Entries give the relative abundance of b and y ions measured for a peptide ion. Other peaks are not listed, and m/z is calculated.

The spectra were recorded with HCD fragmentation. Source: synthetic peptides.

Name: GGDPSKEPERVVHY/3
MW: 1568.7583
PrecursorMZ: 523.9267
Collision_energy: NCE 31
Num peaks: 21
115.050 22 b2
182.081 49 y1
230.077 38 b3
319.140 24 y2
327.130 3 b4
337.193 5 y5 2+
414.162 3 b5
450.240 49 y7 2+
514.762 19 y8 2+
527.252 5 b10 2+
576.786 14 b11 2+
578.809 19 y9 2+
622.325 51 y10 2+
626.320 70 b12 2+
670.852 100 y11 2+
694.849 68 b13 2+
728.365 11 y12 2+
768.352 3 b8
899.473 19 y7
1028.516 5 y8
1251.633 3 b12

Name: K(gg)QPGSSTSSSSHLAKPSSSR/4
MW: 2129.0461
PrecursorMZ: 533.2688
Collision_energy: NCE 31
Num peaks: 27
267.138 11 y5 2+
350.175 2 b6 2+
371.204 29 b2
415.218 3 y12 3+
423.246 4 y8 2+
436.215 4 y4
444.229 8 y13 3+
477.911 6 y14 3+
491.775 7 y9 2+
525.278 3 b4
533.268 53 y5
535.291 7 y10 2+
578.807 20 y11 2+
587.290 100 y18 3+
612.310 10 b5
622.323 35 y12 2+
661.363 6 y6
665.839 71 y13 2+
699.342 9 b6
716.363 25 y14 2+
732.400 12 y7
759.879 14 y15 2+
800.390 3 b7
803.395 11 y16 2+
831.906 14 y17 2+
845.484 6 y8
880.432 4 y18 2+

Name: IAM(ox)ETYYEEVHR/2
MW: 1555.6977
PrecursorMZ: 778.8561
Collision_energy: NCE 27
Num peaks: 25
175.119 26 y1
185.128 19 b2
312.178 36 y2
332.164 22 b3
411.246 20 y3
416.701 2 y6 2+
461.206 17 b4
540.289 22 y4
548.757 5 y8 2+
562.254 13 b5
613.278 7 y9 2+
669.331 45 y5
686.796 100 y10 2+
722.314 71 y11 2+
725.317 10 b6
832.395 88 y6
888.381 4 b7
995.458 91 y7
1096.506 77 y8
1146.466 2 b9
1225.548 65 y9
1245.534 4 b10
1372.584 14 y10
1382.593 7 b11
1443.621 5 y11

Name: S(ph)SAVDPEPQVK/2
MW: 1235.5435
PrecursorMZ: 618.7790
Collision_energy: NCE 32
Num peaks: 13
147.113 11 y1
246.181 4 y2
255.038 8 b2
326.075 32 b3
349.198 8 y6 2+
406.711 2 y7 2+
471.293 58 y4
600.335 4 y5
697.388 100 y6
812.415 46 y7
911.483 40 y8
982.520 3 y9
1069.552 2 y10

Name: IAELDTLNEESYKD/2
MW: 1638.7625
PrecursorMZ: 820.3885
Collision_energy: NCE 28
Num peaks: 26
185.128 87 b2
262.140 30 y2
314.171 100 b3
425.203 14 y3
427.255 17 b4
512.235 30 y4
542.282 14 b5
549.751 1 y9 2+
641.278 18 y5
643.330 12 b6
663.807 4 y11 2+
728.328 5 y12 2+
756.414 6 b7
763.846 5 y13 2+
770.320 14 y6
870.457 3 b8
884.363 52 y7
997.447 30 y8
999.499 3 b9
1098.495 43 y9
1128.542 3 b10
1213.522 81 y10
1215.574 1 b11
1326.606 40 y11
1455.649 27 y12
1526.686 15 y13

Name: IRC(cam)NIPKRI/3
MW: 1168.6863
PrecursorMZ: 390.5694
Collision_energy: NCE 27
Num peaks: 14
132.102 2 y1
257.179 19 y4 2+
270.192 2 b2
272.637 9 b4 2+
288.203 1 y2
329.179 2 b5 2+
416.298 8 y3
430.223 2 b3
450.758 2 y7 2+
513.351 100 y4
519.803 1 b8 2+
528.808 8 y8 2+
544.266 76 b4
657.350 7 b5

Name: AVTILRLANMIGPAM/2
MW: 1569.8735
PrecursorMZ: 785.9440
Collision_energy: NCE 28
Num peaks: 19
150.058 4 y1
221.095 6 y2
318.148 52 y3
375.170 87 y4
476.801 6 b9 2+
488.254 15 y5
542.321 6 b10 2+
619.294 6 y6
627.374 6 b12 2+
654.430 5 b6
733.337 4 y7
767.514 5 b7
838.551 21 b8
952.594 16 b9
1073.559 5 y10
1083.634 29 b10
1186.644 5 y11
1196.718 100 b11
1253.740 51 b12

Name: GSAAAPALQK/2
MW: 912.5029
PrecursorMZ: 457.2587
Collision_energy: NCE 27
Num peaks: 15
145.061 9 b2
147.113 3 y1
216.098 19 b3
275.171 7 y2
278.676 11 y5 2+
287.135 17 b4
314.195 10 y6 2+
358.172 9 b5
385.232 2 y8 2+
388.255 6 y3
459.293 4 y4
556.345 100 y5
627.382 59 y6
698.420 46 y7
769.457 17 y8

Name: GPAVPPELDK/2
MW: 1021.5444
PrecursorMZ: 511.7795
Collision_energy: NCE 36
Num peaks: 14
147.113 3 y1
155.081 29 b2
226.119 61 b3
262.140 5 y2
325.187 5 b4
349.690 3 y6 2+
375.224 6 y3
504.266 3 y4
601.319 18 y5
648.335 2 b7
698.372 100 y6
761.419 4 b8
797.440 4 y7
868.477 2 y8

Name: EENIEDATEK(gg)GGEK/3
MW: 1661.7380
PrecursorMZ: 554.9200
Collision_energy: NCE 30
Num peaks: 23
147.113 24 y1
259.092 24 b2
276.155 6 y2
316.672 12 y5 2+
333.177 15 y3
373.135 19 b3
381.193 8 y6 2+
390.198 100 y4
431.717 53 y7 2+
467.235 28 y8 2+
486.219 13 b4
524.749 38 y9 2+
589.270 67 y10 2+
615.262 5 b5
632.336 72 y5
645.812 27 y11 2+
702.834 18 y12 2+
730.289 6 b6
761.379 65 y6
862.427 65 y7
933.464 29 y8
1048.491 37 y9
1177.533 29 y10

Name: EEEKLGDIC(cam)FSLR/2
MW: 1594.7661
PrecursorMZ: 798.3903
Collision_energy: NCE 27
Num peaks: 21
175.119 5 y1
259.092 6 b2
288.203 2 y2
375.235 7 y3
388.135 8 b3
516.230 9 b4
522.303 5 y4
604.826 25 y10 2+
629.314 25 b5
669.348 36 y11 2+
682.334 15 y5
686.336 4 b6
733.869 9 y12 2+
795.418 31 y6
801.362 14 b7
910.445 13 y7
914.447 2 b8
967.467 100 y8
1080.551 57 y9
1208.646 7 y10
1337.688 3 y11

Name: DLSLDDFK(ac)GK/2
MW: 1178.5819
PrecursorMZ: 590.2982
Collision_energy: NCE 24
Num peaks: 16
147.113 1 y1
204.134 11 y2
229.118 50 b2
316.150 30 b3
374.240 6 y3
429.234 2 b4
432.727 3 y7 2+
476.243 18 y8 2+
521.308 8 y4
532.785 2 y9 2+
544.261 2 b5
636.335 15 y5
751.362 68 y6
864.446 36 y7
951.478 100 y8
976.462 2 b8